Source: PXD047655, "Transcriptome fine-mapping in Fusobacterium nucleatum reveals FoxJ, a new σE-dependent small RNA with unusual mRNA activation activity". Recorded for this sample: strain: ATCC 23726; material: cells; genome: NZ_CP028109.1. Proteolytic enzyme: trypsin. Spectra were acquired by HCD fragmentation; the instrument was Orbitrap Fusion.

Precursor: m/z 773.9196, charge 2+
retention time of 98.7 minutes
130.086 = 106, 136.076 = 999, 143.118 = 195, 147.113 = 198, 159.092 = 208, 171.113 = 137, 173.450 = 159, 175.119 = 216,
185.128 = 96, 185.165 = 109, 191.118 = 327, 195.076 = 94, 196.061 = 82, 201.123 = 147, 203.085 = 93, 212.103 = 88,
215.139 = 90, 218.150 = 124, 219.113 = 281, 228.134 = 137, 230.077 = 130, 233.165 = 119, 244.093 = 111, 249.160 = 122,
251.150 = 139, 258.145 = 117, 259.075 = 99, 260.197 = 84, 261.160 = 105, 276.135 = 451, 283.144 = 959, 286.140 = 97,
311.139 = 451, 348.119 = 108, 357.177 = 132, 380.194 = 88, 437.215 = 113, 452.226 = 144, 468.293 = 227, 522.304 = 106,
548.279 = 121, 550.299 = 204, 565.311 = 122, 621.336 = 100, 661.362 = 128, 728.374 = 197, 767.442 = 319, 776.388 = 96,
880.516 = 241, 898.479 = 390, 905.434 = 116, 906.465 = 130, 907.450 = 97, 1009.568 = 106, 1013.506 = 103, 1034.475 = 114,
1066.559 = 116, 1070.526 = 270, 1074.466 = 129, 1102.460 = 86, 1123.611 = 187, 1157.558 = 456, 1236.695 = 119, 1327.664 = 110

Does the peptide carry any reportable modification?
None.

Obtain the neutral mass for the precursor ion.
The neutral mass is 1545.825 Da, from (m/z − 1.00728) × 2.

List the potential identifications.
YFLNELGLEHLAK
Confidence in the match: 99%

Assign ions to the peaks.
mz,ion
130.086,y(1)-NH3
136.076,immonium Y
147.113,y(1)
201.123,y(2)-NH3
218.150,y(2)
283.144,a(2)
311.139,b(2)
357.177,int(LNE)
380.194,int(LEH)
437.215,int(GLEH)
468.293,y(4)
767.442,y(7)
1009.568,y(9)
1123.611,y(10)
1236.695,y(11)
Apparently also in the isolation window: AFGLSGDGLYLYNR (2+), giving y(1) 175.119, b(2) 219.113, b(3) 276.135, y(3) 452.226, y(4) 565.311, y(5) 728.374, y(7) 898.479, y(8) 1013.506, y(9) 1070.526, y(10) 1157.558, y(12) 1327.664